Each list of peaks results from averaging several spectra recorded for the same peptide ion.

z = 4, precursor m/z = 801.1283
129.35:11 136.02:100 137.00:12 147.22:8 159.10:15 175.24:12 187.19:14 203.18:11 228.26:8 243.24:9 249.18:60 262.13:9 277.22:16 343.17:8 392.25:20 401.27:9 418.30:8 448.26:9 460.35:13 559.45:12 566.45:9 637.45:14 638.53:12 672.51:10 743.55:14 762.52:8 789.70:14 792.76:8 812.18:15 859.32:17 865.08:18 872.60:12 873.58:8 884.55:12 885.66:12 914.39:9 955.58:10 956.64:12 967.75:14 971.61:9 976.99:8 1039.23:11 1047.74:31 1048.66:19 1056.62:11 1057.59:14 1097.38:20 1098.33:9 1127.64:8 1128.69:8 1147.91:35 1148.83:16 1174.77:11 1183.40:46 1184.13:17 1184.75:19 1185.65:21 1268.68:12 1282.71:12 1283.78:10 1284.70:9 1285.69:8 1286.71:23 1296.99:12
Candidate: YLDAFGGIATVC[+57.0215]C[+57.0215]GHC[+57.0215]HPDVVEAIVNQAK
Certainty: 99%
Formula: C138H213N39O43S3; Explained intensity: 55%; Cleavages seen: 17 of 28; Order taken from the database: Y1-L2, A4-F5, G6-I8, C13-H15, C16-H17, D19-V20, E22-A23, N26-A28
Marked peaks:
imm Y: 136.02
y1: 147.22
a2: 249.18
b2: 277.22
b3: 392.25
y4: 460.35
y5: 559.45
y6: 672.51
y7 or b14^2: 743.55
b15^2: 812.18
y24^3: 865.08
y8: 872.60
y8 13C: 873.58
y17^2: 967.75
y9: 971.61
y18^2: 1047.74
b19-H2O^2: 1057.59
y19^2: 1097.38
y20^2: 1147.91
y21^2: 1183.40
y11: 1185.65
b12: 1268.68
y12: 1282.71
y12 13C: 1283.78
y24^2: 1296.99

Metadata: The sample analysed here came from Zea mays. The technique used to fragment the peptides was HCD. Low-resolution MS/MS; allow 0.5 m/z on fragment masses.